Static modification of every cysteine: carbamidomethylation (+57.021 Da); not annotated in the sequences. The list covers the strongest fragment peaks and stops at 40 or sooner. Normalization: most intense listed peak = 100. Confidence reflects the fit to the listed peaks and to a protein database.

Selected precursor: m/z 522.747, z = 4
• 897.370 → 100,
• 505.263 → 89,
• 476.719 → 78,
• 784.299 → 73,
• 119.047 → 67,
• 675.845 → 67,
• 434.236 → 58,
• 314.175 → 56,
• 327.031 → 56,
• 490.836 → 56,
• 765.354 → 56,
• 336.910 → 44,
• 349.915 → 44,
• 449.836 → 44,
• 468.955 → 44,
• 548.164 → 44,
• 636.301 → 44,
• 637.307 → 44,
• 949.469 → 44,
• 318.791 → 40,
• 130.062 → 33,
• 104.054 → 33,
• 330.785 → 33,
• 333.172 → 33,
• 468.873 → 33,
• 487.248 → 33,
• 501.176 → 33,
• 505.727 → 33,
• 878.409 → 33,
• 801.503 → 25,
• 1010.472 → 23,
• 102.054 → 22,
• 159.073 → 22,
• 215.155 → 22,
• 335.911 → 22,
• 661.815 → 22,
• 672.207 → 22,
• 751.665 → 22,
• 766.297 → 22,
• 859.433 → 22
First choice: VHCEEELIEAIEMATGEK
Confidence: good
Close rivals: none
Modified residues: only the fixed ones
Elemental formula: C87H142N22O33S2
Calculated monoisotopic mass: 2086.9551 Da
Cleavages seen: 8 of 17
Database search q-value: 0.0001
Source protein: pyruvate decarboxylase (CEY00_Acc25802, A0A2R6PPS6)
Position in protein: 548-565
Species: Actinidia chinensis
Identified fragments: 333.17 [y3] | 505.26 [y5] | 636.30 [y6] | 765.35 [y7] | 949.47 [y9] | 784.30 [b6] | 897.37 [b7] | 1010.47 [b8] | 505.73 [b8++] | 878.41 [b15++] | 487.25 [y5-H2O] | 766.30 [b6-H2O] | 548.16 [int. CEEE] | 102.05 [immonium E] | 104.05 [immonium M]

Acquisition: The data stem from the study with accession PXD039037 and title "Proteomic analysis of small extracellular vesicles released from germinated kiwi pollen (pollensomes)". Organism of origin: Actinidia chinensis. Conditions of this sample: material: extracellular vesicles from pollen; treatment: germinated pollen; medium: germination medium (10% sucrose, boric acid, calcium nitrate). Peptides were produced with trypsin as the protease. Instrument = TripleTOF 6600.